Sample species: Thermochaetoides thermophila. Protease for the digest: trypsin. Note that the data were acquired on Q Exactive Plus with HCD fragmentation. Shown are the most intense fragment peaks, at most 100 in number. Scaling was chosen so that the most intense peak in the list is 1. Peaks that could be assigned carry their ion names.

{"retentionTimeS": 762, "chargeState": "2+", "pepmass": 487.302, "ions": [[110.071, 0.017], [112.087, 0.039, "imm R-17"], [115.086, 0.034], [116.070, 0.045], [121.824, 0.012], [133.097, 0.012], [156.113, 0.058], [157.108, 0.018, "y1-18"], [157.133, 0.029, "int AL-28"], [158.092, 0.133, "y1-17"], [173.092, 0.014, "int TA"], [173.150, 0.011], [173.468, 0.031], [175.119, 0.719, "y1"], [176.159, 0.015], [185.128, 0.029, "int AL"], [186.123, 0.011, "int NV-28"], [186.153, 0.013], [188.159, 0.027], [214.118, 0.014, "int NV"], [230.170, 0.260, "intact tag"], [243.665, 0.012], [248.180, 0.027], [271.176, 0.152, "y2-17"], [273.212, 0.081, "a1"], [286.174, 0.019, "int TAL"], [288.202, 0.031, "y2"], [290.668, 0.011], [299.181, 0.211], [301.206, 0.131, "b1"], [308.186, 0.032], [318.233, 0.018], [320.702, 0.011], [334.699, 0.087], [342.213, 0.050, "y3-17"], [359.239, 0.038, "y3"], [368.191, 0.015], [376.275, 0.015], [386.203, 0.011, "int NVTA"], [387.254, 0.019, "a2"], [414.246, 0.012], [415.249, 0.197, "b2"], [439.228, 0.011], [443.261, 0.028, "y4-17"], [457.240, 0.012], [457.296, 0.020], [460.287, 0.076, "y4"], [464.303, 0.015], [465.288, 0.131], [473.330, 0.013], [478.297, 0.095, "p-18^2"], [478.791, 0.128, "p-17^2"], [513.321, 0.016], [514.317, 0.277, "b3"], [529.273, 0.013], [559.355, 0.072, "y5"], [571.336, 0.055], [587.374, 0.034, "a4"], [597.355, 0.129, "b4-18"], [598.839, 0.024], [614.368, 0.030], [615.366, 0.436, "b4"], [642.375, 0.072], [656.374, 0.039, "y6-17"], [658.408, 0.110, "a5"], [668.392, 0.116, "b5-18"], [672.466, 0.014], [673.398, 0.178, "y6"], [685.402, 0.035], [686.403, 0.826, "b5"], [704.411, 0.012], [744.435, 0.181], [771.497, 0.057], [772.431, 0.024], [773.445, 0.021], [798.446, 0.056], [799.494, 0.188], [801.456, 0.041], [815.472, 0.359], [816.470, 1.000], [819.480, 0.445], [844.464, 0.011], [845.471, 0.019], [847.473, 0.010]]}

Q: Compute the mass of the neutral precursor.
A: The value is 972.589 Da, the product of (m/z − 1.00728) and 2.

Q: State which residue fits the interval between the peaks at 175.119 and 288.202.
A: That is a gap of 113.083, so it matches leucine or isoleucine (L/I) (residue mass 113.084).

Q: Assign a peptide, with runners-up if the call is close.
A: [TMT6plex]-ANVTALR
P(correct): 99%

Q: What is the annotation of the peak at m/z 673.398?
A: It is y6 at m/z 673.398: the last 6 residues (NVTALR), charge 1+.

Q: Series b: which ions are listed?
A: b1, b2, b3, b4 and b5.

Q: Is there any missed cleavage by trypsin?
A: Count: 0.

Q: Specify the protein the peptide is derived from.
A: T-complex protein 1 subunit gamma (CTHT_0002430, G0RZC0, Chaetomium thermophilum), residues 329 to 335.